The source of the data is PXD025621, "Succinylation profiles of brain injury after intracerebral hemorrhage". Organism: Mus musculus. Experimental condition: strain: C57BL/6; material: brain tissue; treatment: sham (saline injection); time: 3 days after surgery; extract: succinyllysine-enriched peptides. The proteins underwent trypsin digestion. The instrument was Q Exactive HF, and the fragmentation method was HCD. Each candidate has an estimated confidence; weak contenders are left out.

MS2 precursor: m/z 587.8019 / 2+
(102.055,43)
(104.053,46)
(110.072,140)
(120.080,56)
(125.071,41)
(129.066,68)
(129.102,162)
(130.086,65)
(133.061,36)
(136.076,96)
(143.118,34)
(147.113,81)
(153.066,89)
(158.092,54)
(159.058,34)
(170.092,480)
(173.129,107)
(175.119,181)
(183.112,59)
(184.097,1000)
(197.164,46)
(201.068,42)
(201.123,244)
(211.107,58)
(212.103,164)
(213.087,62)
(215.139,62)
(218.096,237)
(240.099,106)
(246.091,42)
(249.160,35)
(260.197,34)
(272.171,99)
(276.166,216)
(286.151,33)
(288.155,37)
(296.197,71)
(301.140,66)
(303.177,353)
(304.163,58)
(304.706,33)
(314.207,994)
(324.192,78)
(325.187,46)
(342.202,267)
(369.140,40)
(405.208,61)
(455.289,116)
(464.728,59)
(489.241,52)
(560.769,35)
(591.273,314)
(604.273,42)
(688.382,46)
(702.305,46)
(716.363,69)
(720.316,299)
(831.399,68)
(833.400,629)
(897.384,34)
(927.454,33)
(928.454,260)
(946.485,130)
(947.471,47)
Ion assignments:
  102.06 immonium E
  158.09 y1-NH3+
  175.12 y1+
  201.12 a1+
  276.17 y2+
  314.21 a2+
  324.19 b2-H2O+
  342.20 b2+
  405.21 y3+
  455.29 b3+
  591.27 y5+
  702.31 y6-H2O+
  720.32 y6+
  833.40 y7+
  946.49 y8+
First choice: K(+100.02)LLEGEETR (prob. 99%)
Modifications: succinylation on K1 | Calculated monoisotopic mass: 1173.5877 Da | Explained intensity: 42% | Backbone bonds with an ion: 7 of 8 | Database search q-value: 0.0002 | Observed mass: 1173.589 Da